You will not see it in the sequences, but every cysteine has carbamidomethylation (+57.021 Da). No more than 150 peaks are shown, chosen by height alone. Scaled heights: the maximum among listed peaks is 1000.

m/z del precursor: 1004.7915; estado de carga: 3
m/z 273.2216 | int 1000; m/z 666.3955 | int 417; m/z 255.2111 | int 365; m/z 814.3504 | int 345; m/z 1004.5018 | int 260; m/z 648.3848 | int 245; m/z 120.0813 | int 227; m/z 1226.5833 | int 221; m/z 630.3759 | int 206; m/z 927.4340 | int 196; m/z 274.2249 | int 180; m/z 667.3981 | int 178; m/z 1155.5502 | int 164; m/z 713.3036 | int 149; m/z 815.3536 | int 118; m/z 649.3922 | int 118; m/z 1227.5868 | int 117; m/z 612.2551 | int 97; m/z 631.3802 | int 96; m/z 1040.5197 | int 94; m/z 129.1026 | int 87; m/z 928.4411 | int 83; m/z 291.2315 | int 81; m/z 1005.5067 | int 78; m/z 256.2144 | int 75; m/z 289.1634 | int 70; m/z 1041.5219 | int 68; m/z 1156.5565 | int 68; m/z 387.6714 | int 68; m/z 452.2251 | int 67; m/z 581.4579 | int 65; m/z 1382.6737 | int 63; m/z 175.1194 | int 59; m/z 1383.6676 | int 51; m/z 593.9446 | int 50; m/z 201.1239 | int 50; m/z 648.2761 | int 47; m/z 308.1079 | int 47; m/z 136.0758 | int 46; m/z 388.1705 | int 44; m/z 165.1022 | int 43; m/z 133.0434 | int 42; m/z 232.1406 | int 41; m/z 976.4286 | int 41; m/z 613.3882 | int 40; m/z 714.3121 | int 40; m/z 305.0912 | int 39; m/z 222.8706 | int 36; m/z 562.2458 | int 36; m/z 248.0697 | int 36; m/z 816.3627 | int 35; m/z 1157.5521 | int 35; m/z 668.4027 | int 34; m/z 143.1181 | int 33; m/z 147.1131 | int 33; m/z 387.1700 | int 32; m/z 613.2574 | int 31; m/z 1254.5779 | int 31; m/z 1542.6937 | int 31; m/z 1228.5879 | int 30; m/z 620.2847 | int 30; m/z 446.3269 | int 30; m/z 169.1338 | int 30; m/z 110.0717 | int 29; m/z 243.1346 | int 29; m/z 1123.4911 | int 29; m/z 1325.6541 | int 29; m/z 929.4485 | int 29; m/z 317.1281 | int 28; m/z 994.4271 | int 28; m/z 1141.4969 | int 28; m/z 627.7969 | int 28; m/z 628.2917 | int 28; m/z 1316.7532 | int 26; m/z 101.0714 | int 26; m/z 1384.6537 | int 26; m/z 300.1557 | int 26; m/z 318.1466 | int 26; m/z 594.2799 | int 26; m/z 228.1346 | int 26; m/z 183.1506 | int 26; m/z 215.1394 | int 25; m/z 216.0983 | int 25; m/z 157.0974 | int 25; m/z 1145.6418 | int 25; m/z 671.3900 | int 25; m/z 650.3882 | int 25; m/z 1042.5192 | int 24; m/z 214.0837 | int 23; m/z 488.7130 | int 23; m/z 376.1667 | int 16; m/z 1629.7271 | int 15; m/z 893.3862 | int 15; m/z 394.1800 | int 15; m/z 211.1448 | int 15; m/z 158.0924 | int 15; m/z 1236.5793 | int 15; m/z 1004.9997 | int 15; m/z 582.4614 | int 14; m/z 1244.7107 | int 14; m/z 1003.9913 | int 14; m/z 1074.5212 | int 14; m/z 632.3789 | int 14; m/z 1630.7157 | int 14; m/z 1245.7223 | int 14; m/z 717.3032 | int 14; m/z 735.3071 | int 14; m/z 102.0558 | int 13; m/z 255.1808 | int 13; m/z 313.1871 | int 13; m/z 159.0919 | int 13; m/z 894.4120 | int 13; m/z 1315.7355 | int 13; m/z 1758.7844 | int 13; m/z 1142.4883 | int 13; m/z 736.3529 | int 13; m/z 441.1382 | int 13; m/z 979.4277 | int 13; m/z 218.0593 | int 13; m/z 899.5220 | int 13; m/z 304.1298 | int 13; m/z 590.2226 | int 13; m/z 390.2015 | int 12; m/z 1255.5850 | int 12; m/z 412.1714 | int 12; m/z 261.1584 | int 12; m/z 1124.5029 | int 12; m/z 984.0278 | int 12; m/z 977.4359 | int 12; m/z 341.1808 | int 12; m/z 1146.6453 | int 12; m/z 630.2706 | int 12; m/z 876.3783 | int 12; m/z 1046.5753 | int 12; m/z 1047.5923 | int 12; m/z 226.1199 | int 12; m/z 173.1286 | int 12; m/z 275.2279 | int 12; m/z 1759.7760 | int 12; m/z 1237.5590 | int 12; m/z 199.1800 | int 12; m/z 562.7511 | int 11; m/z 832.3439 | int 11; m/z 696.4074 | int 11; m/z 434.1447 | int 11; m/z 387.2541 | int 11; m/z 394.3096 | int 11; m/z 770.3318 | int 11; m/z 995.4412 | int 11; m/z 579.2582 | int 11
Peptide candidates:
1. FCSGPVSSATFLESCGVADLITTCYGGR: high
Modified residues: only the fixed ones | Molecular formula: C128H198N34O44S3 | Monoisotopic mass: 3011.3463 Da | Mass error: +2.1 ppm | Bonds covered: 22 of 27 | Species: Homo sapiens | Order not fixed by the main ion series: F1-C2, S3-V6, S8-A9
Explained peaks: {"175.1194": "y1", "232.1406": "y2", "289.1634": "y3", "452.2251": "y4", "612.2551": "y5", "713.3036": "y6", "814.3504": "y7", "927.4340": "y8", "1040.5197": "y9", "1155.5502": "y10", "1226.5833": "y11", "1325.6541": "y12", "1382.6737": "y13", "1542.6937": "y14", "1629.7271": "y15", "1758.7844": "y16", "308.1079": "b2", "648.2761": "b6", "735.3071": "b7", "893.3862": "b9", "994.4271": "b10", "1141.4969": "b11", "1254.5779": "b12", "158.0924": "y1-NH3", "434.1447": "b4-H2O", "630.2706": "b6-H2O", "717.3032": "b7-H2O", "976.4286": "b10-H2O", "1123.4911": "b11-H2O", "1236.5793": "b12-H2O", "620.2847": "a6", "228.1346": "int(GVA)", "300.1557": "int(ADL)", "305.0912": "int(CSG)", "317.1281": "int(CGV)", "341.1808": "int(SGPV)", "390.2015": "int(FLE)", "102.0558": "imm. E", "120.0813": "imm. F", "133.0434": "imm. C(cam)", "136.0758": "imm. Y", "613.2574": "y5 M+1", "714.3121": "y6 M+1", "815.3536": "y7 M+1", "816.3627": "y7 M+2", "928.4411": "y8 M+1", "929.4485": "y8 M+2", "977.4359": "b10-H2O M+1", "1041.5219": "y9 M+1", "1042.5192": "y9 M+2", "1124.5029": "b11-H2O M+1", "1156.5565": "y10 M+1", "1157.5521": "y10 M+2", "1227.5868": "y11 M+1", "1228.5879": "y11 M+2", "1255.5850": "b12 M+1", "1383.6676": "y13 M+1", "1759.7760": "y16 M+1"}

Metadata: Organism of origin: Homo sapiens. The sample: material: liver tissue; method: LC-MS/MS, Q Exactive HF. Fragment ions were generated by HCD.